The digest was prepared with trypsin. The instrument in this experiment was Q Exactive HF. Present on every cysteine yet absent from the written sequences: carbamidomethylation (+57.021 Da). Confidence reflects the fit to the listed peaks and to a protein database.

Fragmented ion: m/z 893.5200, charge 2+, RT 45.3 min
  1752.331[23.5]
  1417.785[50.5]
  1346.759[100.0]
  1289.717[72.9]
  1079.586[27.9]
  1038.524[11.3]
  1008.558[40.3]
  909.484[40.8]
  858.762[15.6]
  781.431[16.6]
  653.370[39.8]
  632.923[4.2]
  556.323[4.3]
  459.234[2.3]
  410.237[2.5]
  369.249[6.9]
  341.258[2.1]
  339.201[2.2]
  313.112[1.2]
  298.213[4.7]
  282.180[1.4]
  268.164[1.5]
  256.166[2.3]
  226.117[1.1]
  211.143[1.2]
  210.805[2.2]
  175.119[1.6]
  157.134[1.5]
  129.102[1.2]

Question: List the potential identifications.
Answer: AILAAGPLAVQQPPAAAAR (prob. 99%)

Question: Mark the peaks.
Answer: a2 at 157.134, y1 at 175.119, internal PL at 211.143, internal QP at 226.117, internal LAA at 256.166, internal GPL at 268.164, internal PLA at 282.180, b3 at 298.213, internal AGPL at 339.201, b4 at 369.249, y6 at 556.323, y7 at 653.370, y8 at 781.431, y9 at 909.484, y10 at 1008.558, y11 at 1079.586, y13 at 1289.717, y14 at 1346.759, y15 at 1417.785

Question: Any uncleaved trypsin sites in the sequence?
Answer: No, none.

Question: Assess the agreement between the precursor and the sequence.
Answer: Computed m/z 893.5203, giving -0.4 ppm error.

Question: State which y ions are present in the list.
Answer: y1, y6, y7, y8, y9, y10, y11, y13, y14 and y15.

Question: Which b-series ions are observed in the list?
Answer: b3 and b4.